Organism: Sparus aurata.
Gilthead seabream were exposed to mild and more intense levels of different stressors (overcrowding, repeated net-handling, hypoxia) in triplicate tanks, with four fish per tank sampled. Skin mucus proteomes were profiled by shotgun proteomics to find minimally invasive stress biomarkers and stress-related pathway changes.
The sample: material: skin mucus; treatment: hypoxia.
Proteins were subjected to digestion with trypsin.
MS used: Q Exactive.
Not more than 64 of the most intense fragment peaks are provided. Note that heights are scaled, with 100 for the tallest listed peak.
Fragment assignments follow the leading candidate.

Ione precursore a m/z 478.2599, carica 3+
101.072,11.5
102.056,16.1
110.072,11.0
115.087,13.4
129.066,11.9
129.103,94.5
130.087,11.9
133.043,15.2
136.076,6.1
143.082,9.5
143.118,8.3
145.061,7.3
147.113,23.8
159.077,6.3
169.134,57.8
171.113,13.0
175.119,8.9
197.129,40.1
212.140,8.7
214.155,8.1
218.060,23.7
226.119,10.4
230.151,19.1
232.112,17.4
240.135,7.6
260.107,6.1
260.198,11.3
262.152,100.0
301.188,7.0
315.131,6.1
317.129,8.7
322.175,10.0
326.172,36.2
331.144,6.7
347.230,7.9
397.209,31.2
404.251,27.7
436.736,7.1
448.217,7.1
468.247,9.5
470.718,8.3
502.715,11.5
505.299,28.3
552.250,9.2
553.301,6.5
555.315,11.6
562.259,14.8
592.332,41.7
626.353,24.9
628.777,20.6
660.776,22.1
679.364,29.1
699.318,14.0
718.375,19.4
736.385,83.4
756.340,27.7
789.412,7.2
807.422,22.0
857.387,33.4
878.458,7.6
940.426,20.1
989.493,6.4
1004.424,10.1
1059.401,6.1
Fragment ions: {"Imm-E": 102.056, "y1-H2O": 129.103, "y1-NH3": 130.087, "y1": 147.113, "b2-H2O": 212.140, "b2": 230.151, "y2": 260.198, "internal PVE": 326.172, "y3": 347.230, "internal PVEA": 397.209, "y4": 404.251, "internal PVEAA": 468.247, "y5": 505.299, "b5": 555.315, "y6": 592.332, "b6": 626.353, "y7": 679.364, "y8-H2O": 718.375, "y8": 736.385, "y9-H2O": 789.412, "y9": 807.422, "y10": 878.458, "y11-H2O": 989.493}
Peptide call: TKPVEAAGSSTGSIK
Match probability: 99%
Chemical formula: C60H105N17O23
Theoretical neutral mass: 1431.7569 Da
Bonds covered: 11 of 14
From protein: Cortactin (CTTN, A0A671XRS5)
Neutral mass: 1431.758 Da
Probably mixed in: IGC(cam)VM(ox)TGHNADSR (3+, m/z 478.55): b2 171.113, y1 175.119, y2 262.152, b3 331.144, y4 448.217, y5 562.259, y6 699.318, y7 756.340, y8 857.387, y9 1004.424